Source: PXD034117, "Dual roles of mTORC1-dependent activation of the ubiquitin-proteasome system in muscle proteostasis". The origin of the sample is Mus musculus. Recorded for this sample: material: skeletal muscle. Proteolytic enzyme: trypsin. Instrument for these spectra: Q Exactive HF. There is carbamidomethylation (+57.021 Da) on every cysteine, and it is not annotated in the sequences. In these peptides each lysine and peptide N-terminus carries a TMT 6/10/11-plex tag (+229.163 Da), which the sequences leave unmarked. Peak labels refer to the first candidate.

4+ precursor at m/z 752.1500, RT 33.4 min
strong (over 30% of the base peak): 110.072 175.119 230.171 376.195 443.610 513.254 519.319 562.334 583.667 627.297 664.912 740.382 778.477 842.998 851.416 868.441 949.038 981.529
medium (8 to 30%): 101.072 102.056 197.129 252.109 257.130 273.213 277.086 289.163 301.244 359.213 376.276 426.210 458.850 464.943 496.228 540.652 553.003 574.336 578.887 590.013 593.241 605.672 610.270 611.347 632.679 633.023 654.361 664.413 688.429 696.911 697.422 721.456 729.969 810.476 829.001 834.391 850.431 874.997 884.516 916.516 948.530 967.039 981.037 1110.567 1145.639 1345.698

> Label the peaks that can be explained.
175.119,y1+
289.163,y2+
376.195,y3+
513.254,y4+
257.130,y4++
627.297,y5+
740.382,y6+
868.441,y7+
981.529,y8+
1110.567,y9+
696.911,b6++
464.943,b6+++
810.476,b8++
540.652,b8+++
874.997,b9++
583.667,b9+++
632.679,b10+++
496.228,y4-NH3+
610.270,y5-NH3+
850.431,y7-H2O+
851.416,y7-NH3+
426.210,y7-NH3++
252.109,int. NH
277.086,int. M(ox)E
101.072,Imm-Q
102.056,Imm-E
110.072,Imm-H
230.171,whole tag

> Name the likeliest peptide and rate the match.
KKM(ox)EGDLNEM(ox)EIQLNHSNR (firm)

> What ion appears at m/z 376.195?
The ion y3+ accounts for m/z 376.195: the last 3 residues (SNR), charge 1+.

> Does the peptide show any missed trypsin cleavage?
2 missed: after K1 and K2.